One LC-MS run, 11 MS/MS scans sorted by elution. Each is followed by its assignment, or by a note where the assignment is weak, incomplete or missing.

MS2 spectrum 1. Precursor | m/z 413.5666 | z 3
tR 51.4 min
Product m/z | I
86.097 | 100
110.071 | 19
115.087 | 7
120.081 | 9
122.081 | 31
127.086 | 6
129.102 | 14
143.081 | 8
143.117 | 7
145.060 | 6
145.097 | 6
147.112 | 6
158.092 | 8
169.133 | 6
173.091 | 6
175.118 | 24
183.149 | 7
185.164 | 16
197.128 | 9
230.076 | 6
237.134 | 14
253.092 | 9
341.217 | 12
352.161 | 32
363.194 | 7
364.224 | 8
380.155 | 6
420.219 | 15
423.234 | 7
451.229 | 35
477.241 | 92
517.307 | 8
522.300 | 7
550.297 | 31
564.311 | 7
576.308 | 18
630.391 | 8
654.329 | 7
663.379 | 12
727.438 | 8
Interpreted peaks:
y1+: 175.118
y3+: 363.194
y4+: 420.219
y5+: 477.241
y6+: 576.308
b2+: 237.134
b3+: 352.161
b4+: 451.229
b5+: 550.297
b6+: 663.379
y1-NH3+: 158.092
a4+: 423.234
a5+: 522.300
internal-GS: 145.060
internal-HD: 253.092
imm L/I: 86.097
imm H: 110.071
Best match: VHDVVLVGGSTR
P(correct): 0.99
Also possible: n/a
Modifications: none

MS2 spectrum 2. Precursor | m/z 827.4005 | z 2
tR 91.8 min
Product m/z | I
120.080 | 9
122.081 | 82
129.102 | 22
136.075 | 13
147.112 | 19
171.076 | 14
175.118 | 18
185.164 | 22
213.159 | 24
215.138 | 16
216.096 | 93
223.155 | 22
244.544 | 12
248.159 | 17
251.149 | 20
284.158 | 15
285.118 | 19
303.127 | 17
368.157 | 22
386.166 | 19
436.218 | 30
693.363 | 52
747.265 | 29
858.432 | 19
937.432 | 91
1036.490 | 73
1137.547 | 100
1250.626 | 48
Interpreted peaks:
y1+: 147.112
y2+: 248.159
y4+: 436.218
y7+: 693.363
y9+: 937.432
y10+: 1036.490
y11+: 1137.547
y12+: 1250.626
b2+: 216.096
b3+: 303.127
y1-H2O+: 129.102
b3-H2O+: 285.118
b4-H2O+: 386.166
internal-TL: 215.138
Best match: TNSTLTVEDSGIGMTK
P(correct): 0.75
Also possible: anything else, 0.25

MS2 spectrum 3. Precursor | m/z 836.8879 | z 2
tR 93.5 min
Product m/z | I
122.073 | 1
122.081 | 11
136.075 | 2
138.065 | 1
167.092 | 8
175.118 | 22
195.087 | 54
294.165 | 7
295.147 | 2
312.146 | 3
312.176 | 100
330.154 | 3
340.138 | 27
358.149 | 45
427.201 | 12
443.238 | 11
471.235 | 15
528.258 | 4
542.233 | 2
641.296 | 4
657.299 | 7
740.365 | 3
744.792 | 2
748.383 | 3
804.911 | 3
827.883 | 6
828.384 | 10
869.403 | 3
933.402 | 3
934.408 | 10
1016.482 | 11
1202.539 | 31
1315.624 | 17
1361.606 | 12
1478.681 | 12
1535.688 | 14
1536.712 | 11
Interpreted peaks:
y1+: 175.118
y2+: 312.176
y3+: 427.201
y4+: 542.233
y5+: 641.296
y6+: 740.365
y7+: 869.403
y8+: 1016.482
y10+: 1202.539
y11+: 1315.624
y12+: 1478.681
y13+: 1535.688
b2+: 195.087
b3+: 358.149
b4+: 471.235
b5+: 528.258
b6+: 657.299
b8+: 933.402
b12+: 1361.606
y2-H2O+: 294.165
y2-NH3+: 295.147
b3-H2O+: 340.138
a2+: 167.092
a3+: 330.154
a4+: 443.238
p-H2O++: 827.883
p-NH3++: 828.384
imm Y: 136.075
Best match: HGYIGEFEVVDDHR
P(correct): 0.75
Also possible: anything else, 0.25

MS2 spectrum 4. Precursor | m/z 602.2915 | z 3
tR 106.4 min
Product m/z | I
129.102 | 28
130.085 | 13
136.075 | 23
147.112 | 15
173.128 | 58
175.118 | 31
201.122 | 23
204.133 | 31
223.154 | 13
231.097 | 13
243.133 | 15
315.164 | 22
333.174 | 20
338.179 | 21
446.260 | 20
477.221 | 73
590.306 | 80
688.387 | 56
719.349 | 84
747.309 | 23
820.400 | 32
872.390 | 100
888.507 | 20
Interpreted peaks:
y1+: 175.118
y3+: 477.221
y4+: 590.306
y5+: 719.349
y6+: 820.400
b2+: 201.122
b3+: 338.179
b9+: 872.390
a2+: 173.128
internal-TE: 231.097
internal-EI: 243.133
Best match: TVHGFSGADLTEIC(+71.04)QR
P(correct): 0.75
Also possible: anything else, 0.25

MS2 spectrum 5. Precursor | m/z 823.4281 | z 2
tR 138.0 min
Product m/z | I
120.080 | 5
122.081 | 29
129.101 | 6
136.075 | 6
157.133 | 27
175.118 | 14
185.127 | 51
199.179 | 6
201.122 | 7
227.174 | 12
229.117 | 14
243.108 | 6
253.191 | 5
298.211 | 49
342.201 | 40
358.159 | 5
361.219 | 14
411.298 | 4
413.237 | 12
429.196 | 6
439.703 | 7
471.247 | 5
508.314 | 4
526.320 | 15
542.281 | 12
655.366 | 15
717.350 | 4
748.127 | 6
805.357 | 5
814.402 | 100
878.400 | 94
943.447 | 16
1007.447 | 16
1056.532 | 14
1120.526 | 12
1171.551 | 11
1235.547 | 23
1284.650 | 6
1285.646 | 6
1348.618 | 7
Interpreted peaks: nothing assigned
Best match: no confident match

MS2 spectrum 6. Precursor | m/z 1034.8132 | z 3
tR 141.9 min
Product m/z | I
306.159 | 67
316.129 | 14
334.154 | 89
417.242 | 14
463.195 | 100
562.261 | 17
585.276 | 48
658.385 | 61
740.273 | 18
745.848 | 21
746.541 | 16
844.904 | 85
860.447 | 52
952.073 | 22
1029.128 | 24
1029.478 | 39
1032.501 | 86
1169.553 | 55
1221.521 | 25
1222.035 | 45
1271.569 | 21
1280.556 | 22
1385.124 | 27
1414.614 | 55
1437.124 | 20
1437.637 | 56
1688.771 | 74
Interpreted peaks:
y3+: 417.242
y5+: 658.385
y7+: 860.447
y9+: 1032.501
y10+: 1169.553
y10++: 585.276
y13++: 745.848
y15+: 1688.771
y15++: 844.904
y22++: 1221.521
y25++: 1385.124
b2+: 334.154
b3+: 463.195
b4+: 562.261
b12+: 1414.614
a2+: 306.159
p-NH3+++: 1029.128
internal-WE: 316.129
Best match: FWEVVSDEHGIDPTGTYHGDSDLQLER
P(correct): 0.75
Also possible: FWEVISDEHGVDPTGTYHGDSDLQLER, 0.15
The fragments do not clearly separate these candidates.

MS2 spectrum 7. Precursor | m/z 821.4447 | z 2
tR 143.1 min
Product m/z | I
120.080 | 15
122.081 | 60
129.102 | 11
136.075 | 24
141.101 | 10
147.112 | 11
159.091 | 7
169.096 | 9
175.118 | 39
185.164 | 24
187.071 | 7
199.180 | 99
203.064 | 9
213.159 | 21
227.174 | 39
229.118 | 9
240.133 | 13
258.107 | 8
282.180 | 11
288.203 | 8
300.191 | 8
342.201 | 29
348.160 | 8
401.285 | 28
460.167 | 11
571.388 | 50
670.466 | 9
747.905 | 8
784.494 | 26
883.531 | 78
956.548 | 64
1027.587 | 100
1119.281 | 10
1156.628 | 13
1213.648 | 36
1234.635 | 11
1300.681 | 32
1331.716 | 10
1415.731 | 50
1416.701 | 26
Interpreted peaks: nothing assigned
Best match: no reliable match

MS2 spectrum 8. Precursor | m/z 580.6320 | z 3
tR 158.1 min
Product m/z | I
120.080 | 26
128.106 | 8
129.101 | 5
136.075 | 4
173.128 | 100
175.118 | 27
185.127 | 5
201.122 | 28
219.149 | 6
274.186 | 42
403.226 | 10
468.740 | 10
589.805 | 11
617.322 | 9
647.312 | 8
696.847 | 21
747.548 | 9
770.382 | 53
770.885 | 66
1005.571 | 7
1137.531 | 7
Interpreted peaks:
y1+: 175.118
y2+: 274.186
y3+: 403.226
y8++: 468.740
y10++: 589.805
y11++: 647.312
y12++: 696.847
y13++: 770.382
b2+: 201.122
a2+: 173.128
imm F: 120.080
y13++ isotope: 770.885
Best match: TVFVDLEPTVVDEVR + a sodium ion in place of a proton (+21.982 Da) (site open)
P(correct): 0.90
Also possible: n/a

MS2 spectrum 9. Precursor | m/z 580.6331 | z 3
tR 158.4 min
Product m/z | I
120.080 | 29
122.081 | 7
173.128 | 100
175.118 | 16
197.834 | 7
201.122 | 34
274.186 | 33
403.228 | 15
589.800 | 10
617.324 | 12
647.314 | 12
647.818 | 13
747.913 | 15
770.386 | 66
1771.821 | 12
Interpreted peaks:
y1+: 175.118
y2+: 274.186
y3+: 403.228
y5+: 617.324
y10++: 589.800
y11++: 647.314
y13++: 770.386
b2+: 201.122
a2+: 173.128
imm F: 120.080
y11++ isotope: 647.818
Best match: TVFVDLEPTVVDEVR with a sodium ion in place of a proton (+21.982 Da); the site is not settled
P(correct): 0.90
Also possible: n/a

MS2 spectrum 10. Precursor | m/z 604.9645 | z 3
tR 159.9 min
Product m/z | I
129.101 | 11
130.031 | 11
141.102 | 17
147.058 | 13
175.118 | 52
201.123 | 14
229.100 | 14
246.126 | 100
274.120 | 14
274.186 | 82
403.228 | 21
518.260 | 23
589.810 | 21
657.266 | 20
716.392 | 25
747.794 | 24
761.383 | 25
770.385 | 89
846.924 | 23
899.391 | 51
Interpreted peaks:
y1+: 175.118
y2+: 274.186
y3+: 403.228
y4+: 518.260
y6+: 716.392
y13++: 770.385
b2+: 274.120
b7+: 899.391
y13-H2O++: 761.383
a2+: 246.126
internal-TV: 201.123
Best match: C(+57.02)LFVDLEPTVVDEVR and a sodium ion in place of a proton (+21.982 Da), position not fixed by the fragments
P(correct): 0.90
Also possible: n/a

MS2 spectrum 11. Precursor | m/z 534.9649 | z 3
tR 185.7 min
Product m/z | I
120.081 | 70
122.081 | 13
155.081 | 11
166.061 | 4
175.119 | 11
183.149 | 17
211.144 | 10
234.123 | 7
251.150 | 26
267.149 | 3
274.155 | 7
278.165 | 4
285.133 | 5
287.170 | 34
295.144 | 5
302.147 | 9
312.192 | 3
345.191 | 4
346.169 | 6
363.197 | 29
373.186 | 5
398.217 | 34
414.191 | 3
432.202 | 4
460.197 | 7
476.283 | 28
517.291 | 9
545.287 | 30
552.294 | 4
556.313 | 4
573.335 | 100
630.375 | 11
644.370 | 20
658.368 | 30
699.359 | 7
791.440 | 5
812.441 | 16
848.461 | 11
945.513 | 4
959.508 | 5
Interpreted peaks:
y1+: 175.119
y3+: 363.197
y4+: 476.283
y5+: 573.335
y5++: 287.170
y6+: 644.370
y7+: 791.440
y8+: 848.461
b2+: 251.150
b3+: 398.217
b7+: 812.441
b8+: 959.508
y3-H2O+: 345.191
y3-NH3+: 346.169
y5-NH3+: 556.313
y5-H2O++: 278.165
internal-PL-CO: 183.149
internal-PL: 211.144
internal-HF: 285.133
internal-PLT: 312.192
internal-GFAP: 373.186
imm F: 120.081
Best match: LHFLMIGFAPLTSR
P(correct): 0.75
Also possible: anything else, 0.25

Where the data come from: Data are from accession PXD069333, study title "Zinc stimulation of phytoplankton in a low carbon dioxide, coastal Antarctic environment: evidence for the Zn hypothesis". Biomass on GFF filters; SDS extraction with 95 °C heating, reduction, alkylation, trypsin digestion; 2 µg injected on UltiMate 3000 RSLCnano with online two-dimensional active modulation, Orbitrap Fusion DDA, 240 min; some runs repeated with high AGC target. Experimental condition: organism: marine phytoplankton community (marine metagenome); material: seawater particulate biomass on GFF filter; setting: coastal Antarctic surface ocean, shipboard incubation. Enzyme: trypsin. What were the spectra measured on? Orbitrap Fusion.